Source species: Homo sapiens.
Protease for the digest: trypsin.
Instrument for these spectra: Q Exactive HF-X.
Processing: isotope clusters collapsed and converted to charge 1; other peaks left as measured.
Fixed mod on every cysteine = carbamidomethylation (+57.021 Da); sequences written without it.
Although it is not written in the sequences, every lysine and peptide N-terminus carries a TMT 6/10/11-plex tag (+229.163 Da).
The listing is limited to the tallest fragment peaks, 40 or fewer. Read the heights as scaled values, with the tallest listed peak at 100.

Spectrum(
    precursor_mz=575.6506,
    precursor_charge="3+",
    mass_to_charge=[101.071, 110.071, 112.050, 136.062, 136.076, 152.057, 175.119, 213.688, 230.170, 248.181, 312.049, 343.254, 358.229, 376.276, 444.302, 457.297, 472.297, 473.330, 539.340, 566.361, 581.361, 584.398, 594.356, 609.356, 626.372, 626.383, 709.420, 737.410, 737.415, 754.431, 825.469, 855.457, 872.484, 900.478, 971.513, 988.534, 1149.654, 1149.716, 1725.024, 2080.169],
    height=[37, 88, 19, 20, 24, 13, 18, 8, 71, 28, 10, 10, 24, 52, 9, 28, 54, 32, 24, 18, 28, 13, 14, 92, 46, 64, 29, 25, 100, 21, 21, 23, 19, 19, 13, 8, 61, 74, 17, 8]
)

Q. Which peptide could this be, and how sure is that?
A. LEHQYAQSYK (firm, 99%)

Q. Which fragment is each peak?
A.
m/z 737.415: b4
m/z 609.356: b3
m/z 110.071: imm H
m/z 230.170: cleaved tag
m/z 472.297: b2
m/z 376.276: y1
m/z 626.372: y3
m/z 101.071: imm Q
m/z 709.420: a4
m/z 581.361: a3
m/z 737.410: y4-NH3
m/z 539.340: y2
m/z 136.076: imm Y
m/z 825.469: y5
m/z 754.431: y4
m/z 900.478: b5
m/z 872.484: a5
m/z 971.513: b6
m/z 343.254: b1
m/z 444.302: a2
m/z 988.534: y6